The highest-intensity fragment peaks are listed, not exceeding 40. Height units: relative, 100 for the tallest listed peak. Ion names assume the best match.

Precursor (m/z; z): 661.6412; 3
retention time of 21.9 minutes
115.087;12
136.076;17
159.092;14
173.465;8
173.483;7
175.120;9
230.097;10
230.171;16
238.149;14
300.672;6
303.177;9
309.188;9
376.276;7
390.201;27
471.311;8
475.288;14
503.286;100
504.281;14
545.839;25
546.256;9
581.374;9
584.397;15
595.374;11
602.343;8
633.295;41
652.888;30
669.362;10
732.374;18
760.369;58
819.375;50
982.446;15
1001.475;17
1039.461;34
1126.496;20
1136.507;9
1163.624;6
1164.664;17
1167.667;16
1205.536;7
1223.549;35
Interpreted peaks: 175.120 (y1 +R), 303.177 (y3 +GA), 633.295 (y6 +SNE), 819.375 (y7 +W), 982.446 (y8 +Y), 1039.461 (y9 +G), 1126.496 (y10 +S), 1223.549 (y11 +P), 390.201 (b1 +(+229.16)-C(+57.02)), 503.286 (b2 +I), 760.369 (b4 +PC(+57.02)), 1001.475 (b7 +PSG), 1205.536 (y11-18), 475.288 (a2), 732.374 (a4), 136.076 (immonium Y), 159.092 (immonium W), 230.171 (whole tag)
Putative IDs:
- (+229.16)-C(+57.02)IPC(+57.02)PSGYWSNEGAR: 99%
Chemical formula: C82[13C]4H128N23[15N]O26S2 | Matched intensity: 66% | Backbone bonds with an ion: 10 of 14 | Measured neutral mass: 1981.902 Da

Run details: The sample is from Chlamydomonas reinhardtii. Experimental condition: material: extracellular vesicles from culture medium. Digestion protease: trypsin. Note that the data were acquired on Orbitrap Fusion with HCD fragmentation.